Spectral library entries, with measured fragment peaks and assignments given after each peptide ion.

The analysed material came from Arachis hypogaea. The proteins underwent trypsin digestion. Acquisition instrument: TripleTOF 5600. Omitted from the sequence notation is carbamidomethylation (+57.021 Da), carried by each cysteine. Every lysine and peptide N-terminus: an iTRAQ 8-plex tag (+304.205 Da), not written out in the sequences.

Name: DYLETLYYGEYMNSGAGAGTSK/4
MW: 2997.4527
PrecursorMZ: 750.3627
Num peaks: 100
136.079 100
143.107 15
145.104 8
147.113 10
159.105 7
187.075 8
195.079 6
201.184 23
202.085 6
203.190 7
205.198 8
213.092 14
219.117 6
219.195 15
221.100 6
221.201 7
255.092 18
259.096 11
267.121 6
299.145 9
305.215 14 tag ion
326.172 5
333.130 6
349.241 7
350.138 25 int YGE
361.184 5
385.178 5
401.189 6
405.189 5
409.164 5
420.224 19
420.239 44 b1
423.171 5
436.243 5
440.204 5
451.294 7
451.319 34 y1
454.744 6
496.234 5
498.232 5
498.256 7
500.227 5
502.276 7
520.300 18
538.330 9
538.352 26 y2
550.380 5
555.314 11 a2
565.273 6
565.292 5 b2-18
583.294 31
583.310 20 b2
598.269 5
619.369 13
619.394 6
637.284 10
637.304 10
650.387 6
668.380 13 a3
678.361 13
678.408 8 y4-18
696.367 25
696.389 33 b3
696.424 18 y4
767.434 5
767.458 6 y5
791.454 13
806.448 6
824.466 14 y6
824.498 7
825.406 30
825.437 31 b4
864.423 8
882.434 8
882.462 8
890.415 5 y15-17^2+
895.508 5 y7
908.430 17
908.463 29 b5-18
908.487 11
908.497 7
926.456 36
926.473 6 b5
926.489 14
952.515 8
995.521 8
1002.547 10
1011.575 5 a6
1021.503 7
1021.534 9
1021.558 6 b6-18
1021.573 8
1039.549 23 b6
1039.596 13
1040.519 7
1064.548 6
1102.587 6
1202.595 8
1202.653 5
1203.638 7
Reliability: 0.99

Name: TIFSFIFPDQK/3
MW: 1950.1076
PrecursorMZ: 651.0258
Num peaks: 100
103.058 22
139.089 19
141.102 69
143.103 28
143.114 23
145.103 47
147.113 34
161.113 22
169.101 44
175.123 22
185.097 29
201.188 91
203.183 31
205.191 31
213.089 38
217.101 31
219.198 78
221.198 33
235.110 23
255.087 20
304.221 19
305.213 75
341.149 31
344.164 23
362.236 37
368.213 20
376.279 23
388.237 61
388.252 80
404.279 100
404.298 17
406.247 64
406.264 77 b1
451.292 17
451.315 97 y1
451.331 26
459.196 16
461.293 22
473.336 18
491.342 29 a2
501.330 44 b2-18
517.359 75
518.347 16
519.329 87
519.346 80 b2
519.369 18
531.383 16
562.338 49 y2-17
562.360 38
564.386 17
579.367 80 y2
593.300 17
594.288 16
630.440 21
638.401 16 a3
659.365 20
666.407 61 b3
666.430 29
689.384 17
689.411 22
694.379 28
694.400 81 y3
698.339 64
717.414 21
735.409 68
735.436 100 b4-18
735.459 23
753.408 59
753.436 61 b4
753.459 65
791.415 40
791.448 86
791.451 38 y4
791.477 27
791.484 20
802.495 17
814.374 29
854.511 19
872.503 36
872.539 39
882.467 29
882.494 54 b5-18
882.520 21
883.509 20
900.492 71 b5
900.538 39
901.513 40
913.445 23
938.509 35 y5
985.614 18
1012.498 27
1013.563 34
1013.587 32 b6
1013.637 20
1074.535 18
1082.527 16
1160.641 20 b7
1162.635 17
1179.627 16
1181.579 17
Reliability: 0.99